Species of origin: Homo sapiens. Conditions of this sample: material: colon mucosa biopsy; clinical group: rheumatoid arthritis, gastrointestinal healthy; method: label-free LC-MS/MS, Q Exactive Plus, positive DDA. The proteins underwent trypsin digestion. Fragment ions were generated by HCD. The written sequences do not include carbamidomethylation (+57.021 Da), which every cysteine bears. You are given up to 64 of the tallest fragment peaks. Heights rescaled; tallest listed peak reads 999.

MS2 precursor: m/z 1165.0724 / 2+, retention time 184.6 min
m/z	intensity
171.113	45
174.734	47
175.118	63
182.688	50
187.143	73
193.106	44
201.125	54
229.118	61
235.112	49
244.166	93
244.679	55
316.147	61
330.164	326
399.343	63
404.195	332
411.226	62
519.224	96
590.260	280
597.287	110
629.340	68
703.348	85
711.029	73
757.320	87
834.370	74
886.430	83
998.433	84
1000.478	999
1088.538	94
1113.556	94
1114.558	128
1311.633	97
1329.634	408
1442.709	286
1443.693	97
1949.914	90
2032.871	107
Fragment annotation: y2 (244.166); y3 (404.195); y4 (519.224); y5 (590.260); y6 (703.348); y9 (1000.478); y10 (1113.556); y12 (1329.634); y13 (1442.709); b3 (330.164); b8 (886.430); b12-NH3 (1311.633); a2 (187.143); internal LS (201.125); internal LD (229.118); internal EIPA (411.226); internal PAELAD (597.287); y10+i (1114.558)
Call: TLDLSNNQLSEIPAELADCPK as its M+1 isotope (prob. 90%)
Elemental formula: C98H162N26O37S
Calculated mass: 2327.1315 Da
Explained intensity: 75%
Cleavages seen: 10 of 20
Measured neutral mass: 2328.130 Da (M+1 peak)
Order taken from the database: T1-D3, L4-Q8, S10-E11, P13-E15, P20-K21